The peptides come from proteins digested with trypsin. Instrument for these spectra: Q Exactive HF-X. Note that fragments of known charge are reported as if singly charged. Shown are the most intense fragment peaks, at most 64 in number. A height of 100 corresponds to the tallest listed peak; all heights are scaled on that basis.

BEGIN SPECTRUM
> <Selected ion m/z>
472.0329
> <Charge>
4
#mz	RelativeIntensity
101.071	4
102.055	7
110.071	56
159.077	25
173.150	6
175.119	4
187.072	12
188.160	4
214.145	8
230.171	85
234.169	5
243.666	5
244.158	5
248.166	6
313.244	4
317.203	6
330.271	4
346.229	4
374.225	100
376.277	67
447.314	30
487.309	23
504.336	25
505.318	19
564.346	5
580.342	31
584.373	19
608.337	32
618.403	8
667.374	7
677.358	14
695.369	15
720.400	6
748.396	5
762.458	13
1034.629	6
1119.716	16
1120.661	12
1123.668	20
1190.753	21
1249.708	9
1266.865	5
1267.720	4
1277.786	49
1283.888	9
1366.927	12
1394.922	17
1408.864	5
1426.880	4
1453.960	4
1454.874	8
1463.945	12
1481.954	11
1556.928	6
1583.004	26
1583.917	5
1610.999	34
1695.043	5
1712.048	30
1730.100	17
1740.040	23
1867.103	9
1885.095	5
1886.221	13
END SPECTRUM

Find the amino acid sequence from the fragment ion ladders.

From precursor m/z 472.0329 and charge 4+, the neutral mass comes to 1884.102 Da.

y ladder, read from the C-terminal end, beginning with water plus a proton (19.018):
y1 376.277: +357.259 = K(+229.16)
y2 505.318: +129.041 = E
y3 618.403: +113.085 = L/I
y5 762.458: +144.055 = possibly G + S
y6 1119.716: +357.258 = K(+229.16)
y7 1190.753: +71.037 = A
y8 1277.786: +87.033 = S
MH+ exceeds the last y ion by 607.32, corresponding to residues not identified by this step

b-ion ladder, read starting at the N-terminus, from a single proton (1.007):
b1 317.203: +316.196 = S with the terminal +229.16
b2 374.225: +57.022 = G
b4 608.337: +234.112 = possibly A + Y, or F + S, or H + P
b5 695.369: +87.032 = S
b7 1123.668: +428.299 = possibly A + K(+229.16)
b9 1267.720: +144.052 = possibly G + S
Last b -> MH+ - H2O (whole peptide): 599.38 = residues not identified by this step

Result: [TMT6plex]-SG[gap 234.112]SAK[TMT6plex][gap 144.052]LEK[TMT6plex], incomplete where a mass is shown. Mass does not tell L from I, so L stands for either.

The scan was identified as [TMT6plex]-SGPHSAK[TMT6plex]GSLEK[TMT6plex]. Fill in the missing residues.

234.112 = PH (calculated 234.112)
144.052 = GS (calculated 144.053)
Its calculated mass is 1884.104 Da, and the precursor gives 1884.102.

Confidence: firm
Peak identities: 376.277: y1; 505.318: y2; 618.403: y3; 762.458: y5; 1119.716: y6; 1190.753: y7; 1277.786: y8; 317.203: b1; 374.225: b2; 608.337: b4; 695.369: b5; 1123.668: b7; 1267.720: b9; 487.309: y2-18; 244.158: y2-18^2+; 677.358: b5-18; 748.396: b6-18; 1249.708: b9-18; 346.229: a2; 580.342: a4; 667.374: a5; 159.077: internal-SA; 102.055: immonium E; 110.071: immonium H; 230.171: intact tag